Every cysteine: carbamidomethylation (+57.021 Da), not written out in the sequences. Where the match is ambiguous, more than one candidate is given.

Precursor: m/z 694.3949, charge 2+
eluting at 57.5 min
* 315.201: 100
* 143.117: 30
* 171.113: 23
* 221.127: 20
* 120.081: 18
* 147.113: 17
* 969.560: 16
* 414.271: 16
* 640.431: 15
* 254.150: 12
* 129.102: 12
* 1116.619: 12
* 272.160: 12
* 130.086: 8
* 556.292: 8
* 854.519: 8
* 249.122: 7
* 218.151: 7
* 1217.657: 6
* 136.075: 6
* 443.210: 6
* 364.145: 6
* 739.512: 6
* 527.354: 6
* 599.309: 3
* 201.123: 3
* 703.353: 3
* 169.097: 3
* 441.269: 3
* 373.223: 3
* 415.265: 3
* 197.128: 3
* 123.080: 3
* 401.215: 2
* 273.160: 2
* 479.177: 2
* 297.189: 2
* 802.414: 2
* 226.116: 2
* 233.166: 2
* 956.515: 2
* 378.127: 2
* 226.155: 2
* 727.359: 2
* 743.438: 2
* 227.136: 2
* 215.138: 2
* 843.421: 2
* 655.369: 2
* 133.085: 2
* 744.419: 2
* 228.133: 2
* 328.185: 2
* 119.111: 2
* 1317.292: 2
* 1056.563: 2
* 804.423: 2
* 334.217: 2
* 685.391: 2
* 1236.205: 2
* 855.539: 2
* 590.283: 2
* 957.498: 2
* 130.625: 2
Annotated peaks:
mz,ion
147.113,y1
218.151,y2
315.201,y3
414.271,y4
527.354,y5
640.431,y6
739.512,y7
854.519,y8
969.560,y9
1116.619,y10
1217.657,y11
171.113,b2
272.160,b3
129.102,y1-H2O
130.086,y1-NH3
201.123,y2-NH3
297.189,y3-H2O
254.150,b3-H2O
401.215,b4-H2O
843.421,b8-H2O
956.515,b9-H2O
143.117,a2
685.391,precursor-H2O(2+)
169.097,PA internal
197.128,VP internal
215.138,LT internal
221.127,TF-CO internal
249.122,TF internal
328.185,DVL internal
378.127,FDD internal
441.269,DVLL internal
443.210,DDVL internal
479.177,TFDD internal
120.081,imm F
Candidate sequences:
1) GLTFDDVLLVPAK (high)
Elemental formula: C65H106N14O19; Monoisotopic mass: 1386.7759 Da; Backbone bonds with an ion: 11 of 12; Protein: Inosine-5'-monophosphate dehydrogenase (guaB, P21879); Observed mass: 1386.775 Da; Order not fixed by the main ion series: G1-L2

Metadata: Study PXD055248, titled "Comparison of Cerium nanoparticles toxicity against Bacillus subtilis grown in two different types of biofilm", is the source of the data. Sample: Bacillus subtilis. Recorded for this sample: strain: NCIB3610. Digestion of the proteins employed trypsin. Which instrument? Q Exactive.